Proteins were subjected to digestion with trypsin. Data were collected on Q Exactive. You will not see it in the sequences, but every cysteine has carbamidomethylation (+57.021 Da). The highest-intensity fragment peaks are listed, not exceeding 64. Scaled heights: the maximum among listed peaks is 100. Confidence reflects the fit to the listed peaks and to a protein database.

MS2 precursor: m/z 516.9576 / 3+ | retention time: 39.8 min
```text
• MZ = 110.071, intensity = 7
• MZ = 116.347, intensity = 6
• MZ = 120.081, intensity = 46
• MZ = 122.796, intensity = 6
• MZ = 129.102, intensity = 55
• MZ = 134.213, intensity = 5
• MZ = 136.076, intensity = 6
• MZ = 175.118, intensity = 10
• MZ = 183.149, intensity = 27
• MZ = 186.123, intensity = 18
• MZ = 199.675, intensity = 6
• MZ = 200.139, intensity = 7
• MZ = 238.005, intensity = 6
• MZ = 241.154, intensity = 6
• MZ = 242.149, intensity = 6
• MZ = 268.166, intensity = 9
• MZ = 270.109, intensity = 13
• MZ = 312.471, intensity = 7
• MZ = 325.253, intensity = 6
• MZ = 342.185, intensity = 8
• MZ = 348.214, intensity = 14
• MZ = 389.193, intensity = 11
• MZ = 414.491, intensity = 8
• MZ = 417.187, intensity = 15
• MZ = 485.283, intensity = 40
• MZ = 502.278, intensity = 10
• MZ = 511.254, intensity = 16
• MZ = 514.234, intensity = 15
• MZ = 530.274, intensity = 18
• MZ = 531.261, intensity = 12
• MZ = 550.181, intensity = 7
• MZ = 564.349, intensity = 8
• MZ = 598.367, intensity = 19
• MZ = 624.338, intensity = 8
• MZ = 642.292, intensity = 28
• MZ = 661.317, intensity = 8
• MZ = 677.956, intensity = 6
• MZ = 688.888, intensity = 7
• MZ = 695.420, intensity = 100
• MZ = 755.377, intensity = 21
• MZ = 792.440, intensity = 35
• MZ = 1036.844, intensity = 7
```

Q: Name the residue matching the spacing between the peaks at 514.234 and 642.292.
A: With a residue mass of 128.059, glutamine (Q) matches the gap of 128.058.

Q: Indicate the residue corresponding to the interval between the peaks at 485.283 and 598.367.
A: Here the gap is 113.084, a match for leucine or isoleucine (L/I) with its residue mass of 113.084.

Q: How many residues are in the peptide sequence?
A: It contains 15 residues.

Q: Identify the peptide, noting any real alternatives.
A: {"MPGDIQLVPIGVGPR": "99%"}

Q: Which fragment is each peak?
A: 175.12 (y1), 485.28 (y5), 598.37 (y6), 695.42 (y7), 348.21 (y7²⁺), 514.23 (b5), 642.29 (b6), 755.38 (b7), 268.17 (PIG internal), 270.11 (PGD internal), 511.25 (PGDIQ internal), 624.34 (PGDIQL internal)

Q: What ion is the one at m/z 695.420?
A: The ion observed at m/z 695.420 is y7. It represents the last 7 residues (PIGVGPR), charge 1+.

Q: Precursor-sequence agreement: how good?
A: Against the calculated m/z of 516.9571, the error is +1.0 ppm.